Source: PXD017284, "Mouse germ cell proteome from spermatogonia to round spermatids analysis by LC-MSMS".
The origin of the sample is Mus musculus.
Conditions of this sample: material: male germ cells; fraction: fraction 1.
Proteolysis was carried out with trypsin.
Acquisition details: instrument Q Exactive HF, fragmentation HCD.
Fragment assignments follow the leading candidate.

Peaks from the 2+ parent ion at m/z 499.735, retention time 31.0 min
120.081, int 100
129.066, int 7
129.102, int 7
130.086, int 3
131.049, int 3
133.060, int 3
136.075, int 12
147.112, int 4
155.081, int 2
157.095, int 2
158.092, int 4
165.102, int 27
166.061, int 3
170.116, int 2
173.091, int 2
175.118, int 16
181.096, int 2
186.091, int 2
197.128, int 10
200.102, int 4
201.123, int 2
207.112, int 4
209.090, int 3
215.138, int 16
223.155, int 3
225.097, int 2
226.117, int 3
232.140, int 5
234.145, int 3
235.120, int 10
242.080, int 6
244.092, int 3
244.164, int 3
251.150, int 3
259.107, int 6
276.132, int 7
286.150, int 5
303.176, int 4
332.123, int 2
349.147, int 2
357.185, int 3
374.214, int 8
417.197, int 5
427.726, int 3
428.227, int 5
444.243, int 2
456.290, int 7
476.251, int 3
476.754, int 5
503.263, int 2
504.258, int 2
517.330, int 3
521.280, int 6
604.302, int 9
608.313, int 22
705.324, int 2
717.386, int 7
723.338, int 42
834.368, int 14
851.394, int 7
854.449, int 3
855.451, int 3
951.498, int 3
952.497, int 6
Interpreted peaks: 120.081 (F immonium), 158.092 (y1-NH3), 175.118 (y1), 200.102 (internal AQ), 244.092 (internal QD), 259.107 (b2-NH3), 276.132 (b2), 286.150 (y2-NH3), 303.176 (y2), 357.185 (y3-NH3), 374.214 (y3), 417.197 (y7-H2O^2), 504.258 (y4-NH3), 521.280 (y4), 608.313 (y5), 705.324 (y6-H2O), 723.338 (y6), 834.368 (y7-NH3), 851.394 (y7)
Peptide call: FQDSFAQR (confidence 99%)
Matched intensity: 54%
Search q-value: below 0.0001
Source protein: Inactive serine/threonine-protein kinase TEX14 (Tex14, Q7M6U3)
Species: Mus musculus
Precursor neutral mass: 997.455 Da
Apparently also in the isolation window: EIAGATPHITAAEGR, charge 3, m/z 498.59; its peaks: 232.140 (y2), 604.302 (y6), 717.386 (y7), 854.449 (y8), 951.498 (y9)